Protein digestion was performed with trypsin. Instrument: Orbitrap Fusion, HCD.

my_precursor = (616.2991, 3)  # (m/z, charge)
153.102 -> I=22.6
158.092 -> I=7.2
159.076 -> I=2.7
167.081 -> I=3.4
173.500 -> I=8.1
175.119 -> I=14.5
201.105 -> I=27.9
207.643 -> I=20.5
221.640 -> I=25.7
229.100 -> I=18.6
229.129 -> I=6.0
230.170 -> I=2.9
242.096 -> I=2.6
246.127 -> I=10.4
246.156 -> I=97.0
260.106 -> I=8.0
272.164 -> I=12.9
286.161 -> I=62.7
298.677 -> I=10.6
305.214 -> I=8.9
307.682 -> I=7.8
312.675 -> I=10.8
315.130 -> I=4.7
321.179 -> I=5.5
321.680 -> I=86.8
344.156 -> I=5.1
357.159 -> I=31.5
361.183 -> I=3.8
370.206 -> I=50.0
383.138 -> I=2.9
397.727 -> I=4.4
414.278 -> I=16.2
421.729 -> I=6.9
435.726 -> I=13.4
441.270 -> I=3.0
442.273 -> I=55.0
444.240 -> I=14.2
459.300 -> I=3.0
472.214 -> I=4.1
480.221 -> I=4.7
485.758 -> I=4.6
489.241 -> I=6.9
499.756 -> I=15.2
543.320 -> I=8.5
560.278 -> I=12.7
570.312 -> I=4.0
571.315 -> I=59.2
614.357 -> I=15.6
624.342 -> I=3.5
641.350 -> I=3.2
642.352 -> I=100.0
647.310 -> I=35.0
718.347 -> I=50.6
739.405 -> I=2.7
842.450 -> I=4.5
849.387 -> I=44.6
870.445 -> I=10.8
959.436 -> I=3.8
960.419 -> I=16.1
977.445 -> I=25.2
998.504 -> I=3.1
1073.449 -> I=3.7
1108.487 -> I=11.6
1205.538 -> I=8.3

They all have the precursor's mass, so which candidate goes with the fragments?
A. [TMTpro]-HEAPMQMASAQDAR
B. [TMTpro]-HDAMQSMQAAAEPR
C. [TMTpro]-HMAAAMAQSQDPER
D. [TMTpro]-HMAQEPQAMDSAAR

Which one? A, [TMTpro]-HEAPMQMASAQDAR.

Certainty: very high, 99%
Annotated peaks:
  158.092 y1-17
  159.076 AS internal
  175.119 y1
  201.105 PM-28 internal
  221.640 b1^2
  229.100 PM internal
  229.129 y2-17
  246.156 y2
  260.106 MQ internal
  286.161 b2^2
  305.214 tag ion
  312.675 b3-18^2
  315.130 AQD internal
  321.680 b3^2
  344.156 y3-17
  357.159 PMQ internal
  361.183 y3
  370.206 b4^2
  414.278 a1
  435.726 b5^2
  442.273 b1
  472.214 y4-17
  480.221 y9-18^2
  489.241 y4
  499.756 b6^2
  543.320 a2
  560.278 y5
  571.315 b2
  614.357 a3
  624.342 b3-18
  642.352 b3
  647.310 y6
  718.347 y7
  739.405 b4
  842.450 a5
  849.387 y8
  870.445 b5
  959.436 y9-18
  960.419 y9-17
  977.445 y9
  998.504 b6
  1108.487 y10
  1205.538 y11